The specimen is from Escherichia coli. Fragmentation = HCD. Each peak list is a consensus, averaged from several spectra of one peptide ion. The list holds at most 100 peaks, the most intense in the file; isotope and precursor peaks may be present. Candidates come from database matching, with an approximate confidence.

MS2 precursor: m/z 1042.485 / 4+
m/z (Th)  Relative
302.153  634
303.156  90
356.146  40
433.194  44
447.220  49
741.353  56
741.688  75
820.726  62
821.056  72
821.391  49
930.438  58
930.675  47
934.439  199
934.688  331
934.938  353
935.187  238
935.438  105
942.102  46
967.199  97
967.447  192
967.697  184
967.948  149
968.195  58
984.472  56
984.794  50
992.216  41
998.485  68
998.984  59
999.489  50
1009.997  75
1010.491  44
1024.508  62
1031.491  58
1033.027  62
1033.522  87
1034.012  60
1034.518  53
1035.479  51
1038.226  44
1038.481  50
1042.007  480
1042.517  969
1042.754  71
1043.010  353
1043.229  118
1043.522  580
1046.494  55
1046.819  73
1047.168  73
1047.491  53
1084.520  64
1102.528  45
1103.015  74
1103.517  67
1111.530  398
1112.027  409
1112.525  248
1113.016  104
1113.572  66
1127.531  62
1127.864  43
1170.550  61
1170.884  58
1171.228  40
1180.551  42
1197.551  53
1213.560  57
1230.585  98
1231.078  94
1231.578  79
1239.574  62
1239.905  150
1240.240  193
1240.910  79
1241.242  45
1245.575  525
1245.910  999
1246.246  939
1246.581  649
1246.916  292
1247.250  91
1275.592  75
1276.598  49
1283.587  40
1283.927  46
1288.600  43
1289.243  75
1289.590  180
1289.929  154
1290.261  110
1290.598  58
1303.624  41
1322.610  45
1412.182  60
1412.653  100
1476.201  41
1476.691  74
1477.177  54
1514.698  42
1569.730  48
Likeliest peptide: MAVMPEEELWKTFDTHPEGLNQAEVESAREQHGENK (strong, 90%)
PTMs: none | Protein match: Magnesium-transporting ATPase, P-type 1 (mgtA, P0ABB8) | Residues: 45-80 | Order not fixed by the main ion series: M1-V3, P5-L9, T12-D14, T15-H16, P17-E18, G19-H32, G33-K36
Matched peaks:
y4	447.220
y18^2	998.485
y20^2	1111.530
y20^3	741.353
y22^2	1230.585
y22^3	820.726
y25^2	1412.182
y26^2	1476.201
y26^3	984.472
y27^3	1046.494
y32^3	1245.575
y33^3	1289.243
y33^4	967.199
b3	302.153
b4	433.194
y20-H2O^2	1102.528
y20-NH3^2	1103.015
b22-H2O^2	1283.587
precursor-NH3^4	1038.226
internal PEE	356.146
b3 M+1	303.156
y20^3 M+1	741.688
y22^3 M+1	821.056
y22^3 M+2	821.391
y33^4 M+1	967.447
y33^4 M+2	967.697
y33^4 M+3	967.948
y26^3 M+1	984.794
y18^2 M+1	998.984
y18^2 M+2	999.489
precursor-NH3^4 M+1	1038.481
y27^3 M+1	1046.819
y27^3 M+2	1047.168
y27^3 M+3	1047.491
y20-NH3^2 M+1	1103.517
y20^2 M+1	1112.027
y20^2 M+2	1112.525
y20^2 M+3	1113.016
y22^2 M+1	1231.078
y22^2 M+2	1231.578
y32^3 M+1	1245.910
y32^3 M+2	1246.246
y32^3 M+3	1246.581
y33^3 M+1	1289.590
y33^3 M+2	1289.929
y33^3 M+3	1290.261
y26^2 M+1	1476.691
y26^2 M+2	1477.177